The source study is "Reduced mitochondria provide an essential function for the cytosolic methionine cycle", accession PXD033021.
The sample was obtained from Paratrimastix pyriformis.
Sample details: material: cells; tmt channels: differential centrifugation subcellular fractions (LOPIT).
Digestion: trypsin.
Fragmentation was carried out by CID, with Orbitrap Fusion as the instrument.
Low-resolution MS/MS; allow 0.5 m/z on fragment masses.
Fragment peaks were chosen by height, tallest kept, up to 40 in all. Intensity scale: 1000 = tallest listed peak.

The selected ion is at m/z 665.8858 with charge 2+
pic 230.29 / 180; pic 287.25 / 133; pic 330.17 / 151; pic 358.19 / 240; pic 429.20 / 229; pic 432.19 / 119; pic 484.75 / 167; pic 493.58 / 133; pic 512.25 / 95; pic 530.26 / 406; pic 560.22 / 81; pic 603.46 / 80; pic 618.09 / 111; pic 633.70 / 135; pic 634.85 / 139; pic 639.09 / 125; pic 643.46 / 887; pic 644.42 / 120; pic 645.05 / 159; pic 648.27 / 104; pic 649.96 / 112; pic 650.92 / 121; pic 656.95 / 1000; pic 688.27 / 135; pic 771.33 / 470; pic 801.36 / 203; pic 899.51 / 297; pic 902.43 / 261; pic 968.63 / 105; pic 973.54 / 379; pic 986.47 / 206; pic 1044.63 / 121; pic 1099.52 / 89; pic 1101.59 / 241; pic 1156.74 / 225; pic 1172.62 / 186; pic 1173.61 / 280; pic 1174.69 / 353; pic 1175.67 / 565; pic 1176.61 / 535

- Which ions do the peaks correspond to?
  y(4) = 432.19, y(5) = 560.22, y(6) = 688.27, y(7) = 801.36, y(8) = 902.43, y(9) = 973.54, y(10) = 1044.63, b(1) = 287.25, b(2) = 358.19, b(3) = 429.20, b(4) = 530.26, b(5) = 643.46, b(6) = 771.33, b(7) = 899.51, b(8) = 986.47, b(9) = 1099.52, b(10) = 1156.74, b(4)-H2O = 512.25, a(2) = 330.17, precursor-H2O++ = 656.95, b(5) M+1 = 644.42

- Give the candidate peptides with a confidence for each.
  [TMT6plex]-GAATLQQSLGR
Posterior probability: 99%
Next best: none found